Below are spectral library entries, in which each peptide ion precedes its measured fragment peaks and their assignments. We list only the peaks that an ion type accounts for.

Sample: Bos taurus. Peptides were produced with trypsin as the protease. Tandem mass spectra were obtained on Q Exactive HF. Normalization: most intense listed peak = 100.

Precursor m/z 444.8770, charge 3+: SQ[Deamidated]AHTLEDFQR
m/z 101.071, rel_int 23, id immonium Q
m/z 102.055, rel_int 62, id immonium E
m/z 110.072, rel_int 89, id immonium H
m/z 120.081, rel_int 100, id immonium F
m/z 175.119, rel_int 59, id y_1
m/z 189.087, rel_int 90, id a_2
m/z 217.082, rel_int 37, id b_2
m/z 286.149, rel_int 21, id y_2-NH3
m/z 303.177, rel_int 38, id y_2
m/z 425.180, rel_int 22, id b_4
m/z 450.244, rel_int 75, id y_3
m/z 514.251, rel_int 28, id y_8-H2O 2+
m/z 526.222, rel_int 40, id b_5
m/z 549.772, rel_int 36, id y_9-H2O 2+
m/z 565.273, rel_int 91, id y_4
m/z 614.297, rel_int 21, id y_10-H2O 2+
m/z 694.313, rel_int 51, id y_5
m/z 807.401, rel_int 26, id y_6
m/z 908.447, rel_int 78, id y_7
How sure: 95%

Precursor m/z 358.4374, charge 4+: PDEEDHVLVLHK
m/z 102.055, rel_int 11, id immonium E
m/z 110.071, rel_int 100, id immonium H
m/z 129.102, rel_int 93, id y_1-H2O
m/z 130.086, rel_int 26, id y_1-NH3
m/z 147.112, rel_int 52, id y_1
m/z 185.092, rel_int 8, id a_2
m/z 213.087, rel_int 10, id b_2
m/z 266.160, rel_int 24, id y_2-H2O
m/z 284.171, rel_int 39, id y_2
m/z 342.128, rel_int 7, id b_3
m/z 350.220, rel_int 7, id internal HVL
m/z 362.133, rel_int 38, id b_6 2+
m/z 397.253, rel_int 24, id y_3
m/z 411.667, rel_int 32, id b_7 2+
m/z 468.206, rel_int 18, id b_8 2+
m/z 496.321, rel_int 15, id y_4
m/z 536.302, rel_int 7, id y_9-H2O 2+
m/z 545.304, rel_int 7, id y_9 2+
m/z 586.197, rel_int 11, id b_5
m/z 609.406, rel_int 12, id y_5
m/z 723.255, rel_int 33, id b_6
m/z 822.329, rel_int 9, id b_7
How sure: 99%

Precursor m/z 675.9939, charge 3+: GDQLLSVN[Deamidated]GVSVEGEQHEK
m/z 147.112, rel_int 31, id y_1
m/z 173.056, rel_int 34, id b_2
m/z 201.124, rel_int 23, id internal LS
m/z 242.148, rel_int 45, id internal QL
m/z 272.123, rel_int 24, id internal VN[Deamidated]G
m/z 301.115, rel_int 98, id b_3
m/z 386.203, rel_int 30, id a_4
m/z 413.210, rel_int 27, id y_3
m/z 414.199, rel_int 37, id b_4
m/z 599.781, rel_int 27, id y_11 2+
m/z 657.297, rel_int 100, id y_12 2+
m/z 706.834, rel_int 44, id y_13 2+
m/z 727.335, rel_int 38, id y_6
m/z 750.354, rel_int 30, id y_14 2+
m/z 856.380, rel_int 63, id y_7
m/z 1042.489, rel_int 97, id y_9
m/z 1313.589, rel_int 52, id y_12
How sure: 98%